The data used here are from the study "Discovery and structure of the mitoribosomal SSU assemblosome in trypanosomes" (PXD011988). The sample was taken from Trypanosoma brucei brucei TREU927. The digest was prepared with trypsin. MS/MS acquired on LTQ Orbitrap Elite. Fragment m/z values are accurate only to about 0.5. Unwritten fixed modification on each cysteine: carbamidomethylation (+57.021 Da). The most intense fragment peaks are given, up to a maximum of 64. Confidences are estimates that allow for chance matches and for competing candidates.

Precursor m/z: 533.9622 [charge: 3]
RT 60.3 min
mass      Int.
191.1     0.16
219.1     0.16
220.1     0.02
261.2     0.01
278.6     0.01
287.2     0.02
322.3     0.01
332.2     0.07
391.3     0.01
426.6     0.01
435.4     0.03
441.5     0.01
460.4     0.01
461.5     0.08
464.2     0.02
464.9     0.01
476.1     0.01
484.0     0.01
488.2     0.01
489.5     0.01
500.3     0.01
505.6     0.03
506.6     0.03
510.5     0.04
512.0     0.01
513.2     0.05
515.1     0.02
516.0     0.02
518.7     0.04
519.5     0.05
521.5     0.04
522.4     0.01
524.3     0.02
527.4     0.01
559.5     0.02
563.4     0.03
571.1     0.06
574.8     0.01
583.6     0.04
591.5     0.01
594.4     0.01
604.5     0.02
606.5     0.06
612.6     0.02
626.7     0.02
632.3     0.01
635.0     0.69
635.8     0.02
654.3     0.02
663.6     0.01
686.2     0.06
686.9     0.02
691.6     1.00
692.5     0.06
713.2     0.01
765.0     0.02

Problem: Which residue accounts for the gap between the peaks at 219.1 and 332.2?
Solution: Gap 113.1: leucine or isoleucine (L/I), residue mass 113.1.

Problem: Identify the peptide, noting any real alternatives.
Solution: AFLGAVLHDLQLM[Oxidation]R, almost certain, 99%

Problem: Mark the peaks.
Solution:
mz,ion
191.1,a2
219.1,b2
332.2,b3
435.4,y3
519.5,b10²⁺
521.5,y8²⁺
559.5,b6
563.4,y4
571.1,y9²⁺
583.6,b11²⁺
606.5,y10²⁺
635.0,y11²⁺
691.6,y12²⁺

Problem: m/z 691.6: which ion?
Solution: Peak m/z 691.6 -> y12²⁺: the last 12 residues (LGAVLHDLQLMR), charge 2+.